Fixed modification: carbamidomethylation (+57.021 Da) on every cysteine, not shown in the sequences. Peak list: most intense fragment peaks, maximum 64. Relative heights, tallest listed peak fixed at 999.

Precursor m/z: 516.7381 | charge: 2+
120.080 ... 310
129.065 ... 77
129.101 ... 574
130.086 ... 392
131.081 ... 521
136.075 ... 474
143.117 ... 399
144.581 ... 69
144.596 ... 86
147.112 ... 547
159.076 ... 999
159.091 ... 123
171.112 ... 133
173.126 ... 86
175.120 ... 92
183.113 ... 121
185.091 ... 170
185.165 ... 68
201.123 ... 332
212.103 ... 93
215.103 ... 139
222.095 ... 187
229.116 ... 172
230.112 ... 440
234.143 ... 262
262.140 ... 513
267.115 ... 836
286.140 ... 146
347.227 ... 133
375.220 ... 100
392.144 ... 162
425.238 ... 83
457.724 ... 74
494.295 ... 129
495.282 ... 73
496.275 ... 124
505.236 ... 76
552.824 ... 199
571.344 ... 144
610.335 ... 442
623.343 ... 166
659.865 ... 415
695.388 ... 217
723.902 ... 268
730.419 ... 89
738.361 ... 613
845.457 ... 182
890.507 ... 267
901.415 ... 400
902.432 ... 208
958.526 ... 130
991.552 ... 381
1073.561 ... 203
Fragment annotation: a2 at 267.115, y6 at 738.361, y1-H2O at 129.101, y1 at 147.112, imm. Y at 136.075, y1-NH3 at 130.086, imm. F at 120.080, y2 at 234.143, y5 at 623.343, DEF internal at 392.144, y3 at 347.227, y4 at 494.295
Assignment: MYDEFLSK
Estimated confidence: confident
Next best: none
Formula: C47H69N9O15S
Calculated monoisotopic mass: 1031.4634 Da
Matched intensity: 34%
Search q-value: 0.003
Taxon: Caenorhabditis elegans
Residues whose order the peaks leave open: M1-Y2

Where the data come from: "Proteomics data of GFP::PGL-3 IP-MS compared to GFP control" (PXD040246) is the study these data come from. Sample organism: Caenorhabditis elegans. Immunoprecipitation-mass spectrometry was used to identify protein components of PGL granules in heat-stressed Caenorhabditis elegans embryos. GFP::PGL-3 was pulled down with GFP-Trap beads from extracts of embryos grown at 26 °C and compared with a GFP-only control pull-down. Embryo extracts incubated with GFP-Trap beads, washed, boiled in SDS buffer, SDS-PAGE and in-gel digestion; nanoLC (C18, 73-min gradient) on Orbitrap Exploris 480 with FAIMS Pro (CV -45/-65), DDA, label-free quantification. Sample conditions: material: embryos; treatment: heat stress (26 °C); extract: GFP-Trap immunoprecipitation. The peptides come from proteins digested with trypsin. Fragmentation was carried out by HCD, with Orbitrap Exploris 480 as the instrument.